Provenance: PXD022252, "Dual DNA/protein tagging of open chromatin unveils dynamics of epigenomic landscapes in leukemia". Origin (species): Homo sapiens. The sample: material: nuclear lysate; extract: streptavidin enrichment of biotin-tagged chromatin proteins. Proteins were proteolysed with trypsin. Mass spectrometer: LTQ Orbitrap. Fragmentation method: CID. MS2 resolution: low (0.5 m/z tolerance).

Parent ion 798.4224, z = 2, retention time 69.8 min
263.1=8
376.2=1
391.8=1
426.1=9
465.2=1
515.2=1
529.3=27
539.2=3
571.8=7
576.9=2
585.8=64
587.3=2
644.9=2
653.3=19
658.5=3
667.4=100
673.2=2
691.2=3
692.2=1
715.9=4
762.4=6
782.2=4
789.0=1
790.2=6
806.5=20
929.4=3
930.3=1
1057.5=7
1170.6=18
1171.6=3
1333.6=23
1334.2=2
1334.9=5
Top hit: (tmt)-QLSSHFQIYPF
Match probability: 99%
Modified residues: a TMT 6/10/11-plex tag on the N-terminus | Molecular formula: C74[13C]4H111N16[15N]O19 | Calculated monoisotopic mass: 1594.8347 Da | Error: -2.8 ppm | Explained intensity: 76% | Bonds covered: 6 of 10 | Protein match: Ethanolaminephosphotransferase 1 (SELENOI, Q9C0D9) | Position in protein: 368-378 | Organism: Homo sapiens | Termini: one end was not made by the enzyme
Labelled peaks: 263.1 y2, 426.1 y3, 529.3 b7^2+, 539.2 y4, 585.8 b8^2+, 667.4 y5, 715.9 b10^2+, 782.2 b5, 929.4 b6, 930.3 b6 M+1, 1057.5 b7, 1170.6 b8, 1171.6 b8 M+1, 1333.6 b9